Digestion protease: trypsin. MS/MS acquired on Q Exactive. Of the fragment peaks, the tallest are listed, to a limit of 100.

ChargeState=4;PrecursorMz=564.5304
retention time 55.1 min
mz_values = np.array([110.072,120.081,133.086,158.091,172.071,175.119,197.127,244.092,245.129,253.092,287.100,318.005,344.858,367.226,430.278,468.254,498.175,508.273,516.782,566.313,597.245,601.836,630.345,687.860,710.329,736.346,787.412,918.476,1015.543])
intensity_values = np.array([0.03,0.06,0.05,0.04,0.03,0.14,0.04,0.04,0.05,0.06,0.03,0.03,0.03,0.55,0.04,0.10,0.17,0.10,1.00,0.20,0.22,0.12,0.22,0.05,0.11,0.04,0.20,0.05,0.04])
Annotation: imm(H) (110.072) | imm(F) (120.081) | y1-NH3 (158.091) | int GN (172.071) | y1 (175.119) | int VP (197.127) | int DGA (244.092) | int HD (253.092) | int GND (287.100) | y9^3+ (344.858) | y6^2+ (367.226) | y4 (430.278) | y8^2+ (468.254) | b4 (498.175) | y9-NH3^2+ (508.273) | y9^2+ (516.782) | y10^2+ (566.313) | b5 (597.245) | y11^2+ (601.836) | y12^2+ (630.345) | y13^2+ (687.860) | b6 (710.329) | y8-NH3 (918.476) | y9-NH3 (1015.543)
Sequence: NMHDVIGNDGAVPSDFRALAR
P(correct): 99%
Formula: C95H151N31O31S
Calculated monoisotopic mass: 2254.0913 Da
Error: +0.5 ppm
Bonds covered: 12 of 20
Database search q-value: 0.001
Neutral mass: 2254.092 Da
Residues whose order the peaks leave open: N1-D4, G7-N8, S14-D15, F16-R17, A18-A20